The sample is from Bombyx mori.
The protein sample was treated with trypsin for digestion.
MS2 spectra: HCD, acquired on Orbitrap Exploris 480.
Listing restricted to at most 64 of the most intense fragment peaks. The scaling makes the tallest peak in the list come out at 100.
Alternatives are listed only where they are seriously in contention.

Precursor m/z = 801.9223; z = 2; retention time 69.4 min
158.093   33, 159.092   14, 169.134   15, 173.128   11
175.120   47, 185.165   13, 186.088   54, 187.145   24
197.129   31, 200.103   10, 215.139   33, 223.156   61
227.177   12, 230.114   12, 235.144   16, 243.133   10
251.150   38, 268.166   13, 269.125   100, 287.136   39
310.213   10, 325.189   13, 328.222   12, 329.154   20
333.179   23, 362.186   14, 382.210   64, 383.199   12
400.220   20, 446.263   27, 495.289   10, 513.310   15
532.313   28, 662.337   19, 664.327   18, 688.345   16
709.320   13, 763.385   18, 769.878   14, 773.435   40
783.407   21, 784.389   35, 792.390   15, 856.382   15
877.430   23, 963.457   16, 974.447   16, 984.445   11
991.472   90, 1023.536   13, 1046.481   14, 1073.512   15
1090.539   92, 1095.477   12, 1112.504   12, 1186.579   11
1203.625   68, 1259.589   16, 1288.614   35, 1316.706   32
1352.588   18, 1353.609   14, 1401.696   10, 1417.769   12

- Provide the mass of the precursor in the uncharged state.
  The expression (m/z − 1.00728) × 2 evaluates to 1601.830 Da.

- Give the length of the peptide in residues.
  15 residues long.

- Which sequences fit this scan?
  NATLLVNNTSELGEK (prob. 99%)

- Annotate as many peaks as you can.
  a2 158.093, b2 186.088, TL-CO internal 187.145, TL-H2O internal 197.129, TL internal 215.139, LL internal 227.177, EL internal 243.133, b3-H2O 269.125, b3 287.136, TLL-H2O internal 310.213, TLL internal 328.222, y3 333.179, b4-H2O 382.210, b4 400.220, y4 446.263, b5-H2O 495.289, y6 662.337, y7 763.385, y8 877.430, y9-NH3 974.447, y9 991.472, y10-NH3 1073.512, y10 1090.539, y11 1203.625, y12 1316.706, y13 1417.769

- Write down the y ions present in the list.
  y3, y4, y6, y7, y8, y9, y10, y11, y12 and y13.